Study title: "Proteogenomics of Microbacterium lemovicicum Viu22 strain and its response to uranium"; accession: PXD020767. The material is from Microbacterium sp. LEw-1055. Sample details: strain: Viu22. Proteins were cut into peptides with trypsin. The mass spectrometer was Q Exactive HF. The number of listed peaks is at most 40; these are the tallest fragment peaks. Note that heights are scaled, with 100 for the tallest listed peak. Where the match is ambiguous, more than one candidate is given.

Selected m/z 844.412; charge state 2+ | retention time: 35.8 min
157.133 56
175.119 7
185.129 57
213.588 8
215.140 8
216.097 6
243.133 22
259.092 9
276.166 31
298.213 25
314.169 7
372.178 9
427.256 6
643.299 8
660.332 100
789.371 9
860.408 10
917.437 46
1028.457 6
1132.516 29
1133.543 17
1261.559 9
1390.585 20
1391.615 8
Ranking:
1. AIIEESQGAEPGTETR (prob. 99%)
Mods: none | Theoretical neutral mass: 1686.8061 Da | Share of listed intensity explained: 88% | Cleavages seen: 10 of 15 | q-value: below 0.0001 | Neutral mass: 1686.809 Da | Order not fixed by the main ion series: A1-I2, S6-Q7, P11-E14
Fragment ions: 175.12 y1 | 276.17 y2 | 660.33 y6 | 789.37 y7 | 860.41 y8 | 917.44 y9 | 1132.52 y11 | 1261.56 y12 | 185.13 b2 | 298.21 b3 | 427.26 b4 | 643.30 y6-NH3 | 1028.46 y10-NH3 | 157.13 a2 | 215.14 int(IE-CO) | 216.10 int(SQ) | 243.13 int(IE) | 259.09 int(EE) | 372.18 int(IEE)